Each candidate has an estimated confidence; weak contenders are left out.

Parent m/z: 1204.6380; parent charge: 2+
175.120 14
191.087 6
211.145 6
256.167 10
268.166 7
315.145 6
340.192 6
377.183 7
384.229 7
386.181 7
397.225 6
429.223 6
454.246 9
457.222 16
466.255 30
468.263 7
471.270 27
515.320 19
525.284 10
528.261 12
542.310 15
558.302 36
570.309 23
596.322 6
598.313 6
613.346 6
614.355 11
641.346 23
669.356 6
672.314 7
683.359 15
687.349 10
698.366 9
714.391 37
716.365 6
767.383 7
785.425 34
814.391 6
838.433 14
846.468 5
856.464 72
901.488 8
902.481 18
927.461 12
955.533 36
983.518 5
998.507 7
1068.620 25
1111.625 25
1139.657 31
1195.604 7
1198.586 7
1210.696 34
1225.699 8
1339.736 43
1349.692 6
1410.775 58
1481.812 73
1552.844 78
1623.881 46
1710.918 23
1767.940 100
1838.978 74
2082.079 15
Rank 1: AALAGWAGSAAAAEAALVAAGVSPQAR (0.99)
Formula: C105H170N32O33; Precursor error: +0.3 ppm; Intensity explained: 78%; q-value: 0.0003; From protein: Ribosomal RNA small subunit methyltransferase A (rsmA, A0ABY3Z700); Protein's organism: Streptomyces rimosus; Order not fixed by the main ion series: A1-L3, G21-V22, P24-A26
Fragment annotation: 175.120 = y1, 256.167 = b3, 315.145 = int AGW, 384.229 = b5, 386.181 = int AGWA, 454.246 = y4-NH3, 471.270 = y4, 542.310 = a6, 558.302 = y5, 570.309 = b6, 613.346 = a7, 641.346 = b7, 698.366 = b8, 714.391 = y7, 767.383 = b9-H2O, 785.425 = y8, 838.433 = b10-H2O, 856.464 = y9, 927.461 = b11, 955.533 = y10, 998.507 = b12, 1068.620 = y11, 1139.657 = y12, 1198.586 = b14, 1210.696 = y13, 1339.736 = y14, 1410.775 = y15, 1481.812 = y16, 1552.844 = y17, 1623.881 = y18, 1710.918 = y19, 1767.940 = y20, 1838.978 = y21, 2082.079 = y23

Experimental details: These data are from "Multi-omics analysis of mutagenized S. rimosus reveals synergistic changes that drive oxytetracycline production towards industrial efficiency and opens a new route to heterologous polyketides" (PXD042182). Species sampled: Streptomyces rimosus subsp. rimosus. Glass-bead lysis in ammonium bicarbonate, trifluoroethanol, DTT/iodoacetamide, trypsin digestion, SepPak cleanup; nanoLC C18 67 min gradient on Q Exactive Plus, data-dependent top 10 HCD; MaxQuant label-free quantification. The enzyme used for digestion was trypsin. Where isotope peaks gave a fragment's charge, it was converted to its singly charged m/z.